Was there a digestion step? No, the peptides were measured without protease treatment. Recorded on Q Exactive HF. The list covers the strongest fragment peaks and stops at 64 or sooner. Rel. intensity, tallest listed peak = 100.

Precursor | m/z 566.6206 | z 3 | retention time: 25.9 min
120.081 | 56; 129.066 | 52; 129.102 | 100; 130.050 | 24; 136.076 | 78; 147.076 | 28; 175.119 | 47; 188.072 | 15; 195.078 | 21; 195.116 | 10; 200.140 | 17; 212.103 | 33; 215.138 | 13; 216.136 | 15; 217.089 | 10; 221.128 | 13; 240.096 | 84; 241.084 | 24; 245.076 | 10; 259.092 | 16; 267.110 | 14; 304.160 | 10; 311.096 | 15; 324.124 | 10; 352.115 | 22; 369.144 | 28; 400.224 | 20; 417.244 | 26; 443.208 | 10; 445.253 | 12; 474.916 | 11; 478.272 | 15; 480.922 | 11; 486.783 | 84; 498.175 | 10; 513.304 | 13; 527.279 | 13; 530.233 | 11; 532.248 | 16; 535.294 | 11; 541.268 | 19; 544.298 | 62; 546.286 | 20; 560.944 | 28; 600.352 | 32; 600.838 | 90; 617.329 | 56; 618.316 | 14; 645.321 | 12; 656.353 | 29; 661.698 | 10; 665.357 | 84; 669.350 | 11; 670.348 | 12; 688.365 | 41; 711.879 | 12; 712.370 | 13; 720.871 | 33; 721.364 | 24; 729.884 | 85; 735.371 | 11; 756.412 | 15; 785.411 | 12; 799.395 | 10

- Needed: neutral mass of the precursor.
  Take the m/z, subtract 1.00728, multiply what remains by 3, and you get 1696.840 Da.

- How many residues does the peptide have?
  Number of residues: 14.

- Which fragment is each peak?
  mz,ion
175.12,y1
200.14,internal KA
212.10,a2
240.10,b2
241.08,internal EE-H2O
259.09,internal EE
304.16,y2
352.12,b3-NH3
369.14,b3
400.22,y3-NH3
417.24,y3
478.27,y8-NH3^2+
486.78,y8^2+
498.18,b4
535.29,y9-H2O^2+
541.27,b9^2+
544.30,y9^2+
546.29,y4
560.94,precursor-NH3^3+
600.84,y10^2+
617.33,y5
656.35,y11-H2O^2+
665.36,y11^2+
670.35,y6-H2O
688.37,y6
720.87,y12-H2O^2+
721.36,y12-NH3^2+
729.88,y12^2+
785.41,y13-NH3^2+

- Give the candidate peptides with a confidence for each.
  [Gln->pyro-Glu]-QQEELDRKAAELER
ID confidence: very strong

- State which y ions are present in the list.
  y1, y2, y3, y4, y5, y6, y8, y9, y10, y11 and y12.

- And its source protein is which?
  Secretory carrier-associated membrane protein 2 (SCAMP2, O15127), residues 88 to 101.